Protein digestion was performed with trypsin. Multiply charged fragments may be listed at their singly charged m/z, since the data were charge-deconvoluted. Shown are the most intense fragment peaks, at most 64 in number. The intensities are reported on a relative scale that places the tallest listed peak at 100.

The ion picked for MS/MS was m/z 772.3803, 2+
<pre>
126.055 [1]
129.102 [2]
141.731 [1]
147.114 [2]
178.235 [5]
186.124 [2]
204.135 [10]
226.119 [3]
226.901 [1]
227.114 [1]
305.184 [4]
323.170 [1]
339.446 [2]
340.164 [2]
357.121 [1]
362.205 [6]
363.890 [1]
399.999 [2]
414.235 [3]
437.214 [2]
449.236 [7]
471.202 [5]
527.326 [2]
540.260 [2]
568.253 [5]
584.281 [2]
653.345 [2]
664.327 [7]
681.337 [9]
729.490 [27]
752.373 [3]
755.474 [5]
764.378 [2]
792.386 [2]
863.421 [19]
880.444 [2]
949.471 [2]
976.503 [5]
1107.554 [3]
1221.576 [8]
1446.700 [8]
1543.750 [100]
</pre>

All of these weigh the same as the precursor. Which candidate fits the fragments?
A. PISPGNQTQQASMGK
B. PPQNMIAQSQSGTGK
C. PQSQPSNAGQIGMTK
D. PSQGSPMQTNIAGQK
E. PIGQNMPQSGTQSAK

B fits best. The matched b and y ions number 3 for A, 18 for B, 3 for C, 2 for D and 3 for E.

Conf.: 99%
Matched peaks: y1-H2O at 129.102, y1 at 147.114, y2-H2O at 186.124, y2 at 204.135, y3 at 305.184, b3 at 323.170, internal PQN at 340.164, y4 at 362.205, b4 at 437.214, y5 at 449.236, internal PQNM at 471.202, a5 at 540.260, b5 at 568.253, a6 at 653.345, y7 at 664.327, b6 at 681.337, b7 at 752.373, y8 at 792.386, y9 at 863.421, b8 at 880.444, b9-H2O at 949.471, y10 at 976.503, y11 at 1107.554, y12 at 1221.576, y14 at 1446.700, p at 1543.750